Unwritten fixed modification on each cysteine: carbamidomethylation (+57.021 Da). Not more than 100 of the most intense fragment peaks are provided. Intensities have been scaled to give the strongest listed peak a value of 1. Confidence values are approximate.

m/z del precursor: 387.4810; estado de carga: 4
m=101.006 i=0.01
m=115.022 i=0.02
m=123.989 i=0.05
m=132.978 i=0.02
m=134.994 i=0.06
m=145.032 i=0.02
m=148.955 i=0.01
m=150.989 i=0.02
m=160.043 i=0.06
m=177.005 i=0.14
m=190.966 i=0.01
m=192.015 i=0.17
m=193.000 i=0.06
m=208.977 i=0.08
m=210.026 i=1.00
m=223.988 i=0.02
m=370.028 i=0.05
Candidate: IKLDLFSALGDAKR, 60%
Measured neutral mass: 1545.895 Da
Marked peaks: no ion series assigned

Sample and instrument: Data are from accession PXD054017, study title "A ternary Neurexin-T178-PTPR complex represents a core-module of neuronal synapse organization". Organisms in this study: Mus musculus and Rattus norvegicus. Proteins were proteolysed with trypsin. Precursors were fragmented using HCD.